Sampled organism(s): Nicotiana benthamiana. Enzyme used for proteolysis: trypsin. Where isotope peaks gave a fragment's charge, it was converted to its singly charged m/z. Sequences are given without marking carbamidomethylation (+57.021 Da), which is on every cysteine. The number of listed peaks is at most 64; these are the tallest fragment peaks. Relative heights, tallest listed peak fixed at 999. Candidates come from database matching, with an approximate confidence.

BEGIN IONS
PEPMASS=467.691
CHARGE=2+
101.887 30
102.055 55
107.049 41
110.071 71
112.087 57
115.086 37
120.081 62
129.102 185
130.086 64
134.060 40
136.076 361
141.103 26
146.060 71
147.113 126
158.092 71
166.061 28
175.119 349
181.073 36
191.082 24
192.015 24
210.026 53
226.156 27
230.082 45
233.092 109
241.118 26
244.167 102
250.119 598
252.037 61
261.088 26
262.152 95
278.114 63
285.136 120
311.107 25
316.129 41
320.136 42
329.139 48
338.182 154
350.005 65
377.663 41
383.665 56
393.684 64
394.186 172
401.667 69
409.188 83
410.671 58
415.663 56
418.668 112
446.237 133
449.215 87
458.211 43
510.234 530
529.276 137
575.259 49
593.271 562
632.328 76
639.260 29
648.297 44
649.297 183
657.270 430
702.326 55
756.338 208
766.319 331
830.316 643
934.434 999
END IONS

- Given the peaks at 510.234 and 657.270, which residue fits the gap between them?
  The observed gap, 147.036, agrees with the residue mass of methionine (M) with oxidation, 147.035.

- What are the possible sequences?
  1) NYM(+15.99)TM(+15.99)SR (prob. 99%)

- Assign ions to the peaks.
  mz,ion
112.09,imm(R-NH3)
136.08,imm(Y)
158.09,y1-NH3
175.12,y1
250.12,a2
261.09,b2-NH3
262.15,y2
278.11,b2
320.14,y5-H2O^2
329.14,y5^2
401.67,y6-H2O^2
409.19,y3
410.67,y6^2
446.24,y4-CH4SO
510.23,y4
593.27,y5-CH4SO
639.26,y5-H2O
657.27,y5
756.34,y6-CH4SO